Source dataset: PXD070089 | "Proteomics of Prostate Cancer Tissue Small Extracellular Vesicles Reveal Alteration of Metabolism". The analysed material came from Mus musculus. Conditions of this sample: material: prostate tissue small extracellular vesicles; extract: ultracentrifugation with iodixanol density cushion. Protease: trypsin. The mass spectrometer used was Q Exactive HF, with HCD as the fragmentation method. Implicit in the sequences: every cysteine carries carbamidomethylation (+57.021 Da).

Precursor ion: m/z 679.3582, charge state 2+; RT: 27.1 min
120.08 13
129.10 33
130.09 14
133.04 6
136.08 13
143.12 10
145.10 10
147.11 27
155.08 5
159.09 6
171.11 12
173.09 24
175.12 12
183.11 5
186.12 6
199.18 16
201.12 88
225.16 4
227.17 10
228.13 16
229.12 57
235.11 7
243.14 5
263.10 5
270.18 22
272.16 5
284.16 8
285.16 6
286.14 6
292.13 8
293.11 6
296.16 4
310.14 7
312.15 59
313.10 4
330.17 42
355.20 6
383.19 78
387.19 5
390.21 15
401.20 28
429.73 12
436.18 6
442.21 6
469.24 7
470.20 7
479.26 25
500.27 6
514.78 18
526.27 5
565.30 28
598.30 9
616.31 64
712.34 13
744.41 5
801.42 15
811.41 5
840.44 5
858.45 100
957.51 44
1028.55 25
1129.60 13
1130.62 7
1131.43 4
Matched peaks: 129.10 is y1-H2O, 130.09 is y1-NH3, 143.12 is int AV-CO, 145.10 is int TA-CO, 147.11 is y1, 155.08 is int TA-H2O, 159.09 is imm(W), 171.11 is int AV, 173.09 is int TA, 186.12 is int GK, 201.12 is a2, 228.13 is int AVG, 229.12 is b2, 243.14 is int GGK, 272.16 is int TAV, 285.16 is int AVGG, 312.15 is b3-H2O, 330.17 is b3, 355.20 is int KPE, 383.19 is b4-H2O, 390.21 is y3, 401.20 is b4, 429.73 is y8++, 479.26 is y9++, 500.27 is b5, 514.78 is y10++, 565.30 is y11++, 598.30 is y5-H2O, 616.31 is y5, 744.41 is y6, 801.42 is y7, 840.44 is y8-H2O, 858.45 is y8, 957.51 is y9, 1028.55 is y10, 1129.60 is y11
Peptide: DLTAVGGKPEGWK (almost certain, 99%)
Mods: none
Elemental formula: C61H96N16O19
Monoisotopic mass: 1356.7038 Da
Precursor error: -1.4 ppm
Matched intensity: 81%
Bond coverage: 9 of 12
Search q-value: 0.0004
Precursor neutral mass: 1356.702 Da